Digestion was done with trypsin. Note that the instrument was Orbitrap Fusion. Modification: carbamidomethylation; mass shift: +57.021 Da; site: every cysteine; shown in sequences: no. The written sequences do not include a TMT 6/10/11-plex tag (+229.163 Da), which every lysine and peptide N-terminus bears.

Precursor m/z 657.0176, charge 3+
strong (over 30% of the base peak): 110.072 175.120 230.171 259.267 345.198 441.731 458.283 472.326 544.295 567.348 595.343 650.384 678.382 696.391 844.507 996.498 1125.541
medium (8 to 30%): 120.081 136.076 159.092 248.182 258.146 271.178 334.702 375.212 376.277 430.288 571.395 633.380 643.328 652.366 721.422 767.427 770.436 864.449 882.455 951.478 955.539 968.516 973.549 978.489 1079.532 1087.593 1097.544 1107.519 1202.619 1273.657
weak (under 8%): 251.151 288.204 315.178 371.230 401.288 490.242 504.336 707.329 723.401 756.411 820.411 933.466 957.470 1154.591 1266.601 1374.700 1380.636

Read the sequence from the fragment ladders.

Neutral precursor mass: 1968.031 Da, from m/z 657.0176 at charge 3+.

y ladder, read from the C-terminal end, beginning with water plus a proton (19.018):
y1 175.120: +156.102 = R
y2 288.204: +113.084 = L/I
y3 401.288: +113.084 = L/I
y4 472.326: +71.038 = A
y5 571.395: +99.069 = V
y7 844.507: +273.112 = tentatively C(+57.02) + L/I, or S + W, order unknown
y8 973.549: +129.042 = E
y9 1087.593: +114.044 = N
y10 1202.619: +115.026 = D
y11 1273.657: +71.038 = A
y12 1374.700: +101.043 = T
Step from the last y ion to MH+: 594.34 = an unresolved gap

Start at 1.007 (a proton) and follow the b series from the N-terminus:
b1 345.198: +344.191 = D with the terminal +229.16
b2 458.283: +113.085 = L/I
b3 595.343: +137.060 = H
b4 696.391: +101.048 = T
b5 767.427: +71.036 = A
b6 882.455: +115.028 = D
b7 996.498: +114.043 = N
b8 1125.541: +129.043 = E

What the steps support is DLHTADNE(273.112 Da)VALLR; they leave the rest open. Each L may be isoleucine.

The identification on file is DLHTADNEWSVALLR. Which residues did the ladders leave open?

273.112 = WS (calculated 273.111)
Its calculated mass is 1968.027 Da, and the precursor gives 1968.031.

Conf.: very strong
Fragment ions: 110.07 [immonium H], 159.09 [immonium W], 175.12 [y1], 230.17 [whole tag], 251.15 [internal LH], 258.15 [internal SVA], 271.18 [y2-NH3], 288.20 [y2], 345.20 [b1], 371.23 [internal SVAL], 375.21 [b5-H2O^2], 401.29 [y3], 430.29 [a2], 441.73 [b6^2], 458.28 [b2], 472.33 [y4], 490.24 [b7-NH3^2], 544.30 [y9^2], 567.35 [a3], 571.40 [y5], 595.34 [b3], 678.38 [b4-H2O], 696.39 [b4], 767.43 [b5], 844.51 [y7], 864.45 [b6-H2O], 882.46 [b6], 955.54 [y8-H2O], 973.55 [y8], 978.49 [b7-H2O], 996.50 [b7], 1087.59 [y9], 1097.54 [a8], 1125.54 [b8], 1202.62 [y10], 1273.66 [y11], 1374.70 [y12], 1380.64 [b10-H2O]